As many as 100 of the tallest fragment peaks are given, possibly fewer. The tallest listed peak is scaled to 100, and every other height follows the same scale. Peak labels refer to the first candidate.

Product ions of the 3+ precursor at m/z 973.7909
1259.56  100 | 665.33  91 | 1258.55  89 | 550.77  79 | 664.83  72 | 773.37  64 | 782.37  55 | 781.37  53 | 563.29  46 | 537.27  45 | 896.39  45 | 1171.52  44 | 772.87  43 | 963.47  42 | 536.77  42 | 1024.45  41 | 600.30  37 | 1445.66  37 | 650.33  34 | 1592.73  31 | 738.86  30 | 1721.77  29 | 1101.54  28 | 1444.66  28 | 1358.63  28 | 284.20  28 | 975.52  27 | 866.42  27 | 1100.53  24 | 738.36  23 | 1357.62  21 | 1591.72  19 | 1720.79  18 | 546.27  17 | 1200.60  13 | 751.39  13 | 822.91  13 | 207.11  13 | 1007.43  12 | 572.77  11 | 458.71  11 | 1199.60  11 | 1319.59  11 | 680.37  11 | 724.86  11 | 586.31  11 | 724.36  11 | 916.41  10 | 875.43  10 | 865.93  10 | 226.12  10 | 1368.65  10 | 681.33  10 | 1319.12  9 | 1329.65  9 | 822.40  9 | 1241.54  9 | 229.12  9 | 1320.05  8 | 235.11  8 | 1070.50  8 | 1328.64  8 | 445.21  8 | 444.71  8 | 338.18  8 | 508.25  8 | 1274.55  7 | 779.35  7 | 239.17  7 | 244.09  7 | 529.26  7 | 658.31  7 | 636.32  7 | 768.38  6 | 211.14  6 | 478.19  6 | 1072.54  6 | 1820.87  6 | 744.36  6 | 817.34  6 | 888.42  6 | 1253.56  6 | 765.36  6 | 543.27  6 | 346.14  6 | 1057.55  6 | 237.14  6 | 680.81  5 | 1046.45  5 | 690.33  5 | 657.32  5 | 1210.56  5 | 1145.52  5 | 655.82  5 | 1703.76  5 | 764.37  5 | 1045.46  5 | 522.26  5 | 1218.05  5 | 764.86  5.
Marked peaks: 207.11 FS-CO internal, 226.12 PQ internal, 229.12 VE internal, 235.11 FS internal, 237.14 HV internal, 244.09 QD internal, 284.20 b3, 338.18 y2, 478.19 SFQD internal, 546.27 y4-NH3, 550.77 b10^2, 563.29 y4, 600.30 b11^2, 650.33 y5, 655.82 b12-H2O^2, 664.83 b12^2, 665.33 b12^2 M+1, 738.36 b13^2, 738.86 b13^2 M+1, 751.39 b7, 772.87 b14-H2O^2, 773.37 b14-H2O^2 M+1, 781.37 y6, 822.40 b15-H2O^2, 822.91 b15-H2O^2 M+1, 865.93 b16-H2O^2, 896.39 y7, 963.47 b9, 1007.43 y8-NH3, 1024.45 y8, 1072.54 a10, 1100.53 b10, 1101.54 b10 M+1, 1171.52 y9, 1199.60 b11, 1200.60 b11 M+1, 1258.55 y10, 1259.56 y10 M+1, 1328.64 b12, 1329.65 b12 M+1, 1357.62 y11, 1358.63 y11 M+1, 1444.66 y12, 1445.66 y12 M+1, 1591.72 y13, 1592.73 y13 M+1
First choice: AIVMAH[+57.0215]APDHVEFSVSFQDMSPQYR (55%) or AIVM[+57.0215]AHAPDHVEFSVSFQDMSPQYR (15%)
The fragments leave the site open.
Measured neutral mass: 2918.351 Da

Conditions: Origin (species): Bombyx mori. Experimental condition: material: whole animal; time: egg, freshly laid (white); stage: egg. Digestion was done with trypsin. MS2 spectra: HCD, acquired on Orbitrap Exploris 480.